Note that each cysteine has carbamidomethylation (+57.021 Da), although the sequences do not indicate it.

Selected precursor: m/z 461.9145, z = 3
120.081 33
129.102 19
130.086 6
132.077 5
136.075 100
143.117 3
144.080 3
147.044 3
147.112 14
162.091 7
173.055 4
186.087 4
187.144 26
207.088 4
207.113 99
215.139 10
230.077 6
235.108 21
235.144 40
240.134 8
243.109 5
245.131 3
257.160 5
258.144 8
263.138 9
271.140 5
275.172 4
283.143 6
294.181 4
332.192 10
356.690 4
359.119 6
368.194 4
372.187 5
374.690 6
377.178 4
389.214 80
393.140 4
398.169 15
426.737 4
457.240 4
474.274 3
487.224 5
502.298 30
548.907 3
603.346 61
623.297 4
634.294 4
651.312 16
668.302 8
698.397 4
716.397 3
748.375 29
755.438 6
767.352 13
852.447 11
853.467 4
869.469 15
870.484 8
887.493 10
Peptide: SFYVNGLTLGGQK
Match confidence: secure, 99%
Other possibilities: none
Calculated mass: 1382.7194 Da; Intensity explained: 75%; Bonds covered: 10 of 12; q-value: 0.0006; Protein match: Profilin-1 (PFN1, P07737); Location: 58-70; Neutral mass: 1382.722 Da; Order not fixed by the main ion series: S1-F2, N5-G6
Peak labels: 136.075 imm. Y | 207.113 a2 | 389.214 y4 | 603.346 y6 | 235.144 YV-CO internal | 120.081 imm. F | 502.298 y5 | 187.144 LT-CO internal | 235.108 b2 | 129.102 y1-H2O | 398.169 b3 | 147.112 y1 | 215.139 LT internal | 332.192 y3 | 887.493 y9 | 263.138 YV internal | 668.302 b6 | 258.144 y2-NH3 | 755.438 y8-H2O | 130.086 y1-NH3 | 372.187 y4-NH3 | 243.109 GGQ internal | 257.160 y2-H2O | 271.140 VNG internal | 275.172 y2 | 186.087 GQ internal

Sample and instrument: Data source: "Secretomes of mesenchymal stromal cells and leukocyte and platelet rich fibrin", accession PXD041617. The sample was sourced from Homo sapiens. Conditioned media (48 h supplement-free culture or L-PRF), 3 kDa ultrafiltration, BCA assay, 10 µg protein trypsin digested; 0.5 µg peptides on Ultimate 3000 nano-LC with Orbitrap Exploris 480, label-free quantitation. The sample: material: L-PRF conditioned medium; extract: conditioned medium, 3 kDa ultrafiltration. Digestion protease: trypsin. MS/MS fragmentation: HCD.